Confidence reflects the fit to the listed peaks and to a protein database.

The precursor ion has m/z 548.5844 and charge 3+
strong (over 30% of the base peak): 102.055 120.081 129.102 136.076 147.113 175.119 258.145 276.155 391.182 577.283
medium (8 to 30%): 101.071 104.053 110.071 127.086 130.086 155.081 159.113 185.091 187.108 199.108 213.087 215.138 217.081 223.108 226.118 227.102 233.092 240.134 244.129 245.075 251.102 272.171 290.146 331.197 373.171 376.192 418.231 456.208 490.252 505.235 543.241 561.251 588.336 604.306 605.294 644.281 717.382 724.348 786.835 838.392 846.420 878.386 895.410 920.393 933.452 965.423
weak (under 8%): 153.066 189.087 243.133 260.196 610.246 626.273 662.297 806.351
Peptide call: KDETSTSGNFSVDEK
Confidence: 99%
Molecular formula: C67H106N18O30; Precursor error: -0.5 ppm; Share of listed intensity explained: 57%; Bond coverage: 12 of 14; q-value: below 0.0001; Protein match: Intron Large complex component GCFC2 (GCFC2, P16383); Protein positions: 383-397; Residues whose order the peaks leave open: K1-D2, T4-S5
Fragment annotation: 102.06 -> imm. E | 120.08 -> imm. F | 129.10 -> y1-H2O | 130.09 -> y1-NH3 | 147.11 -> y1 | 159.11 -> internal SV-CO | 187.11 -> internal SV | 189.09 -> internal TS | 217.08 -> internal DE-CO | 226.12 -> b2-H2O | 227.10 -> b2-NH3 | 244.13 -> b2 | 245.08 -> internal DE | 258.15 -> y2-H2O | 276.16 -> y2 | 373.17 -> b3 | 391.18 -> y3 | 456.21 -> b4-H2O | 490.25 -> y4 | 543.24 -> b5-H2O | 561.25 -> b5 | 577.28 -> y5 | 644.28 -> b6-H2O | 662.30 -> b6 | 724.35 -> y6 | 806.35 -> b8 | 838.39 -> y7 | 878.39 -> y8-NH3 | 895.41 -> y8 | 920.39 -> b9 | 965.42 -> y9-NH3

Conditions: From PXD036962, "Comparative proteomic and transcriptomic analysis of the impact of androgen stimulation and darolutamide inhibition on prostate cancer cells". The analysed material came from Homo sapiens. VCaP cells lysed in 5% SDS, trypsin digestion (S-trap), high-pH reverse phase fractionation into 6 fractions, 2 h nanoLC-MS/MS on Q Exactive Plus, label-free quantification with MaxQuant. Experimental condition: strain: VCaP; material: prostate cancer cell line. For digestion, trypsin was used. The instrument was Q Exactive Plus, and the fragmentation method was HCD.